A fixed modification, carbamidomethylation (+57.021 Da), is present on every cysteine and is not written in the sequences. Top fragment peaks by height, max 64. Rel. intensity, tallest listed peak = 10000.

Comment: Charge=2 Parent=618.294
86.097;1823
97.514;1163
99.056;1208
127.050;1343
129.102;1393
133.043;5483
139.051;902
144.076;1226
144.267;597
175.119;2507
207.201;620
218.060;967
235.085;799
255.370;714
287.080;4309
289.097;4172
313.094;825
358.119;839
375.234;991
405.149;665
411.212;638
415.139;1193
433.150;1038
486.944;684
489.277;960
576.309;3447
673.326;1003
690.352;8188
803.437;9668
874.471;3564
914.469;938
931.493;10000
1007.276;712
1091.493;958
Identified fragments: 175.12: y1 +R, 375.23: y3 +TV, 489.28: y4 +N, 576.31: y5 +S, 690.35: y6 +N, 803.44: y7 +L, 874.47: y8 +A, 931.49: y9 +G, 433.15: b5, 673.33: y6-NH3, 914.47: y9-NH3, 127.05: b2-H2O, 287.08: b3-H2O, 415.14: b5-H2O, 218.06: CG internal, 289.10: CGA internal, 86.10: imm. L/I, 133.04: imm. C(cam)
Proposed peptide: GSCGALNSNTVR - very high, 99%
Modifications: only the fixed ones
Elemental formula: C47H82N18O19S
Intensity explained: 82%
Bonds covered: 8 of 11
Organism: Trypanosoma cruzi
Precursor neutral mass: 1234.573 Da

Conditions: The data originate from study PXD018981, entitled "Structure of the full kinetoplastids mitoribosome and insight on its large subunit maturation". Species listed for the study: Leishmania tarentolae and Trypanosoma cruzi cruzi. The protein sample was treated with trypsin for digestion. The peptides were measured on Q Exactive.